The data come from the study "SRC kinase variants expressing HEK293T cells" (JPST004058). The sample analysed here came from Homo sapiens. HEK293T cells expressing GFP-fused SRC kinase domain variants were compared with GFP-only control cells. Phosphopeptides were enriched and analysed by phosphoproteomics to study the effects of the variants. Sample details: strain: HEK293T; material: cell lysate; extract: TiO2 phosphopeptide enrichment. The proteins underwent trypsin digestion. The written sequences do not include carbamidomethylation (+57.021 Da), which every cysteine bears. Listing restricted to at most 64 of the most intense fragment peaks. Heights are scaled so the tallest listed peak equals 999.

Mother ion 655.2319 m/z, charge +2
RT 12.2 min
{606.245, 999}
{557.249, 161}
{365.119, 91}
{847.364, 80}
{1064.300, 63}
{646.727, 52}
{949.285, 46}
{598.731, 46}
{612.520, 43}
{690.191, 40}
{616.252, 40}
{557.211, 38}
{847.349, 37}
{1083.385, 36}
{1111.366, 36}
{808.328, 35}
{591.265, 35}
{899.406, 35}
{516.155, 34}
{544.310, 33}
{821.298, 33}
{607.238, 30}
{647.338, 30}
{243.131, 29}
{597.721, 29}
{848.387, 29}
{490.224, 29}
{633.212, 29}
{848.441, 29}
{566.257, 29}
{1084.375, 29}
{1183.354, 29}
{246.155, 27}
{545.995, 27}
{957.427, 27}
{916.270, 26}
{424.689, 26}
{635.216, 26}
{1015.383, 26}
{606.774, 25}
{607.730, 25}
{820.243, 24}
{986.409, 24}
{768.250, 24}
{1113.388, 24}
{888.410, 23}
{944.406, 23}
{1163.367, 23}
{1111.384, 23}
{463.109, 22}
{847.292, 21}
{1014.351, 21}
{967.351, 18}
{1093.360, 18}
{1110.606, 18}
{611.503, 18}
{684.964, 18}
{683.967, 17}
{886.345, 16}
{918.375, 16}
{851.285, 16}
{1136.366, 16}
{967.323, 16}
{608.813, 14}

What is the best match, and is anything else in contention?
KS(ph)S(ph)PEMEDAR
How sure: 0.99

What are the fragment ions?
precursor-98^2	606.245
b3-98	365.119
y7	847.364
b8	1064.300
precursor-17^2	646.727
b7	949.285
y9-98	1083.385
y4	490.224
y2	246.155
b6	820.243
y9-18	1163.367
y8	1014.351
b7-98	851.285

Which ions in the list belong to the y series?
y2, y4, y7 and y8.